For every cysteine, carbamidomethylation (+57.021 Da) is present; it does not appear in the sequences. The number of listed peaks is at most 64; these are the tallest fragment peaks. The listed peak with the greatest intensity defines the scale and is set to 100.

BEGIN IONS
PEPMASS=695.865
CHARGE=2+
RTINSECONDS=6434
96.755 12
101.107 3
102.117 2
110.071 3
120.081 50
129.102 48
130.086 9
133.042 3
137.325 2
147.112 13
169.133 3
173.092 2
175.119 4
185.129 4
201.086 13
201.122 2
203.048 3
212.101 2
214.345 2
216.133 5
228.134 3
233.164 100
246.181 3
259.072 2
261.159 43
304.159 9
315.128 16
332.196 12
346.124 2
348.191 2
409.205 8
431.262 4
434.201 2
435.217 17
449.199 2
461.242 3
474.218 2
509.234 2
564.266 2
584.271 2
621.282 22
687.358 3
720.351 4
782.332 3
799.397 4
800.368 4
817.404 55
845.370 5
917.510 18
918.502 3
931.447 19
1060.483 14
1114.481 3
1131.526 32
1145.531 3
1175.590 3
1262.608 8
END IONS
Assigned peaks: 147.112 (y1 +K), 246.181 (y2 +V), 431.262 (y4 +NA), 917.510 (y8), 1175.590 (y10 +EE), 1262.608 (y11 +S), 216.133 (b2 +KS), 474.218 (b4 +EE), 1145.531 (b10), 129.102 (y1-18), 130.086 (y1-17), 564.266 (b10-18^2), 101.107 (a1), 687.358 (p-17^2), 346.124 (int. SEE), 120.081 (F immonium)
Putative peptide: KSEEPEFINAVK
Estimated probability: 99%
Monoisotopic mass: 1389.7140 Da
Share of listed intensity explained: 28%
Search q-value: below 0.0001
Source protein: FERM domain-containing protein (TRIADDRAFT_19795, B3RHY4)
Observed mass: 1389.715 Da
Residues the ladder does not order: P5-I8, N9-A10

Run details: Taxon: Trichoplax sp. H2. The sample: material: whole animals. Protease used: trypsin. Fragment spectra were generated by HCD and measured on Q Exactive.